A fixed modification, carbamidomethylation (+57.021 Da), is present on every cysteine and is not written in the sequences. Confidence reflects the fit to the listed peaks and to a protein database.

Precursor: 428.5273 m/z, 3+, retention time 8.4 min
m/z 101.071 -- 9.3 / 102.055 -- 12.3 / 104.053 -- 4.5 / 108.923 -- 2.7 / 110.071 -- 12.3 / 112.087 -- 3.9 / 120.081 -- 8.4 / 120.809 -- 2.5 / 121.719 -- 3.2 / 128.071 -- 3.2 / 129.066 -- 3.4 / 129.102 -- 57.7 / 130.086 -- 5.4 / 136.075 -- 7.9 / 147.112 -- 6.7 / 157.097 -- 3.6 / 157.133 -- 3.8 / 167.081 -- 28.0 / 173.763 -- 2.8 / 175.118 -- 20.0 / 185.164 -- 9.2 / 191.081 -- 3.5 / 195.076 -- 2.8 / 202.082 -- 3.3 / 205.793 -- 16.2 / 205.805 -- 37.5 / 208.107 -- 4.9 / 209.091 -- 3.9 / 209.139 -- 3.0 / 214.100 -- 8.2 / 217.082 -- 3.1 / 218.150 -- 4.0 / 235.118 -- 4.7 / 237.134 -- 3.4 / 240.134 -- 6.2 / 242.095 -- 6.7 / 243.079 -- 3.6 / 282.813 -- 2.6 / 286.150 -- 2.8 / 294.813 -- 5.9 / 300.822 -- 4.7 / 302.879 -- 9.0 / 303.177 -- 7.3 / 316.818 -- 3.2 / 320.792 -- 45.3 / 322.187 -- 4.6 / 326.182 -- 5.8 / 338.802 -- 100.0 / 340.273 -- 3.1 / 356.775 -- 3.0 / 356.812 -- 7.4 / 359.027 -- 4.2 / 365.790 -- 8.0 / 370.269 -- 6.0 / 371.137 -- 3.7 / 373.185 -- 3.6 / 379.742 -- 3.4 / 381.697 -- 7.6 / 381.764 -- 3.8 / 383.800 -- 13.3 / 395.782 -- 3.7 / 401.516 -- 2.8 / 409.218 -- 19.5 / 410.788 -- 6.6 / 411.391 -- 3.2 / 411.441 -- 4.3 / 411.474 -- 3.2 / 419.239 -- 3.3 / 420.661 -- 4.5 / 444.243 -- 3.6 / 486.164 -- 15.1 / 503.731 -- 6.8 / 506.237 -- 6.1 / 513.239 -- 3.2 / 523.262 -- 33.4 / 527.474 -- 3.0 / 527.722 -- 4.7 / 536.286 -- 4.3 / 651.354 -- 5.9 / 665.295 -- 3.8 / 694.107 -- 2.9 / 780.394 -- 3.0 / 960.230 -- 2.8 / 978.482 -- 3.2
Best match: QMEDEKNSFR
Probability correct: 99%
Also possible: none
Mods: none
Chemical formula: C52H82N16O20S
Monoisotopic mass: 1282.5612 Da
Source protein: Myosin-9 (Myh9, Q8VDD5)
Organism: Mus musculus
Observed mass: 1282.560 Da
Order not shown by the fragments: Q1-D4
Peak annotations: {"y4": 523.262, "y1": 175.118, "y3": 409.218, "b4-18": 486.164, "immonium E": 102.055, "a1": 101.071, "immonium F": 120.081, "y6-18^2": 381.697, "y8-18^2": 503.731, "b2-18": 242.095, "y4-17": 506.237, "y5": 651.354, "y5^2": 326.182, "y2": 322.187, "immonium M": 104.053, "immonium R-17": 112.087, "b3-18": 371.137, "b2-17": 243.079, "y6": 780.394}

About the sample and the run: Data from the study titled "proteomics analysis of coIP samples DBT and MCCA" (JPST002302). Sample organism: Mus musculus. Recorded for this sample: genotype: wild type; treatment: IgG control pull-down. Protease used: trypsin. Instrument: Q Exactive; fragmentation: HCD.